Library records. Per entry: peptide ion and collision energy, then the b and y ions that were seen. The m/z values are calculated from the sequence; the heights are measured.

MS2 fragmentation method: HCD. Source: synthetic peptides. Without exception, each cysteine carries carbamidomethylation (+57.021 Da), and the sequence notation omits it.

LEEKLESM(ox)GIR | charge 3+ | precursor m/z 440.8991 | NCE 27
175.119, 0.21 [y_1];
243.134, 0.34 [b_2];
288.203, 0.12 [y_2];
345.224, 0.17 [y_3];
475.260, 0.28 [y_8 2+];
500.271, 0.17 [b_4];
539.782, 0.79 [y_9 2+];
579.292, 0.25 [y_5];
604.303, 1.00 [y_10 2+];
708.334, 0.21 [y_6];
821.419, 0.28 [y_7]

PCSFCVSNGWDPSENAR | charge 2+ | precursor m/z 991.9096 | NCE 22
175.119, 0.05 [y_1];
246.156, 0.04 [y_2];
258.091, 0.16 [b_2];
345.123, 0.09 [b_3];
360.199, 0.08 [y_3];
489.242, 0.03 [y_4];
492.191, 0.08 [b_4];
652.222, 0.07 [b_5];
673.326, 1.00 [y_6];
751.290, 0.19 [b_6];
788.353, 0.25 [y_7];
838.322, 0.06 [b_7];
943.383, 0.02 [y_16 2+];
952.365, 0.08 [b_8];
974.433, 0.10 [y_8];
1031.454, 0.16 [y_9];
1145.497, 0.10 [y_10];
1195.466, 0.05 [b_10];
1232.529, 0.28 [y_11];
1310.493, 0.39 [b_11];
1331.597, 0.09 [y_12];
1491.628, 0.08 [y_13];
1638.697, 0.04 [y_14];
1725.729, 0.04 [y_15]

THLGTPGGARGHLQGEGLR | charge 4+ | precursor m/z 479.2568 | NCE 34
175.119, 0.15 [y_1];
239.114, 0.86 [b_2];
288.203, 0.02 [y_2];
330.177, 0.03 [y_6 2+];
345.224, 0.18 [y_3];
352.198, 0.20 [b_3];
381.532, 0.07 [b_12 3+];
386.719, 0.04 [y_7 2+];
409.219, 0.06 [b_4];
455.249, 0.02 [y_8 2+];
461.913, 0.03 [b_14 3+];
468.920, 1.00 [y_14 3+];
474.267, 0.05 [y_4];
474.754, 0.02 [b_10 2+];
502.603, 0.08 [y_15 3+];
503.265, 0.05 [b_11 2+];
510.267, 0.09 [b_5];
521.610, 0.03 [y_16 3+];
531.289, 0.59 [y_5];
559.304, 0.07 [y_17 3+];
571.794, 0.20 [b_12 2+];
625.839, 0.09 [y_12 2+];
628.336, 0.05 [b_13 2+];
654.350, 0.37 [y_13 2+];
659.347, 0.22 [y_6];
702.876, 0.72 [y_14 2+];
753.400, 0.03 [y_15 2+];
781.911, 0.15 [y_16 2+]

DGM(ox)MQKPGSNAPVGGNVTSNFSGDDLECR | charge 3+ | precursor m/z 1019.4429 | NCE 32
173.056, 0.05 [b_2];
175.119, 0.19 [y_1];
320.091, 0.05 [b_3];
335.150, 0.32 [y_2];
451.132, 0.22 [b_4];
464.192, 0.17 [y_3];
531.721, 0.05 [b_10 2+];
567.239, 0.22 [b_11 2+];
577.276, 0.42 [y_4];
579.190, 0.20 [b_5];
606.751, 0.04 [y_10 2+];
615.766, 0.04 [b_12 2+];
692.303, 0.38 [y_5];
707.285, 0.15 [b_6];
722.321, 0.05 [b_15 2+];
779.343, 0.06 [b_16 2+];
804.338, 0.06 [b_7];
807.330, 0.14 [y_6];
807.347, 0.14 [y_14 2+];
828.877, 0.12 [b_17 2+];
864.352, 0.53 [y_7];
864.368, 0.53 [y_16 2+];
913.902, 0.03 [y_17 2+];
951.384, 0.94 [y_8];
962.429, 0.20 [y_18 2+];
997.947, 0.05 [y_19 2+];
1062.434, 0.11 [b_10];
1098.452, 0.47 [y_9];
1133.471, 0.42 [b_11];
1175.522, 0.05 [y_23 2+];
1212.495, 0.42 [y_10];
1299.527, 0.58 [y_11];
1329.593, 0.16 [b_13];
1400.575, 1.00 [y_12];
1499.643, 0.09 [y_13];
1727.729, 0.10 [y_16]

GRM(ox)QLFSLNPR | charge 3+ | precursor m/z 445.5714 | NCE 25
136.589, 0.01 [y_2 2+];
175.119, 0.03 [y_1];
181.086, 0.01 [b_3 2+];
193.611, 0.01 [y_3 2+];
214.130, 0.01 [b_2];
245.116, 0.06 [b_4 2+];
250.153, 0.01 [y_4 2+];
272.172, 0.12 [y_2];
293.669, 0.02 [y_5 2+];
301.658, 0.12 [b_5 2+];
361.165, 0.03 [b_3];
367.203, 0.04 [y_6 2+];
375.192, 0.04 [b_6 2+];
386.215, 0.25 [y_3];
418.708, 0.03 [b_7 2+];
423.745, 0.01 [y_7 2+];
475.250, 0.01 [b_8 2+];
489.224, 0.31 [b_4];
499.299, 0.25 [y_4];
532.271, 0.01 [b_9 2+];
586.331, 1.00 [y_5];
602.308, 0.31 [b_5];
733.399, 0.47 [y_6];
749.376, 0.06 [b_6];
836.408, 0.04 [b_7];
846.483, 0.01 [y_7];
949.492, 0.01 [b_8];
1063.535, 0.01 [b_9]

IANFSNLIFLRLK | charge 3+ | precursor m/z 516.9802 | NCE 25
147.113, 0.01 [y_1];
185.128, 0.20 [b_2];
260.197, 0.01 [y_2];
299.171, 0.03 [b_3];
338.729, 0.02 [y_5 2+];
395.271, 0.01 [y_6 2+];
416.298, 0.02 [y_3];
446.240, 0.01 [b_4];
451.813, 0.01 [y_7 2+];
508.834, 0.01 [y_8 2+];
529.382, 0.03 [y_4];
552.350, 0.10 [y_9 2+];
625.885, 0.16 [y_10 2+];
647.315, 0.02 [b_6];
676.450, 0.15 [y_5];
682.906, 1.00 [y_11 2+];
718.425, 0.87 [y_12 2+];
760.399, 0.03 [b_7];
789.535, 0.05 [y_6];
902.619, 0.01 [y_7];
1016.661, 0.01 [y_8];
1103.693, 0.02 [y_9]

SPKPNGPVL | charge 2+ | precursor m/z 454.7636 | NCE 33
132.102, 0.22 [y_1];
185.092, 0.05 [b_2];
231.170, 0.01 [y_2];
291.156, 0.03 [b_6 2+];
313.187, 0.05 [b_3];
328.223, 0.02 [y_3];
339.682, 0.15 [b_7 2+];
385.245, 0.01 [y_4];
389.216, 0.01 [b_8 2+];
410.240, 0.01 [b_4];
411.248, 0.02 [y_8 2+];
499.287, 0.01 [y_5];
524.283, 0.03 [b_5];
581.304, 1.00 [b_6];
596.340, 0.03 [y_6];
678.357, 0.01 [b_7];
724.435, 0.04 [y_7];
777.425, 0.15 [b_8];
821.488, 0.01 [y_8]

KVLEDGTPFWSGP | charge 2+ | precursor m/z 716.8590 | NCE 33
116.071, 1.00 [y_1];
173.092, 0.91 [y_2];
228.171, 0.04 [b_2];
260.124, 0.24 [y_3];
341.255, 0.03 [b_3];
420.727, 0.02 [b_8 2+];
446.203, 0.06 [y_4];
470.297, 0.04 [b_4];
642.346, 0.04 [b_6];
690.325, 0.08 [y_6];
743.393, 0.28 [b_7];
840.446, 0.03 [b_8];
987.515, 0.28 [b_9];
1173.594, 0.08 [b_10];
1260.626, 0.06 [b_11]

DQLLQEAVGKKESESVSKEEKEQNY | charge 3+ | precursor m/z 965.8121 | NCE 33
182.081, 0.03 [y_1];
244.093, 1.00 [b_2];
296.124, 0.05 [y_2];
357.177, 0.50 [b_3];
424.183, 0.02 [y_3];
470.261, 0.07 [b_4];
534.254, 0.01 [y_8 2+];
553.225, 0.01 [y_4];
577.770, 0.01 [y_9 2+];
598.320, 0.02 [b_5];
627.304, 0.01 [y_10 2+];
670.364, 0.01 [b_12 2+];
670.820, 0.01 [y_11 2+];
681.320, 0.05 [y_5];
727.362, 0.02 [b_6];
778.402, 0.01 [b_14 2+];
778.857, 0.01 [y_13 2+];
798.399, 0.02 [b_7];
810.363, 0.03 [y_6];
821.918, 0.01 [b_15 2+];
843.379, 0.01 [y_14 2+];
897.468, 0.01 [b_8];
907.426, 0.01 [y_15 2+];
939.405, 0.03 [y_7];
954.489, 0.01 [b_9];
971.474, 0.01 [y_16 2+];
999.984, 0.05 [y_17 2+];
1049.519, 0.03 [y_18 2+];
1067.500, 0.02 [y_8];
1085.037, 0.04 [y_19 2+];
1108.058, 0.01 [b_20 2+];
1149.558, 0.05 [y_20 2+];
1154.532, 0.05 [y_9];
1172.106, 0.01 [b_21 2+];
1213.588, 0.04 [y_21 2+];
1236.627, 0.02 [b_22 2+];
1253.601, 0.01 [y_10];
1270.130, 0.04 [y_22 2+];
1326.672, 0.01 [y_23 2+];
1340.633, 0.01 [y_11]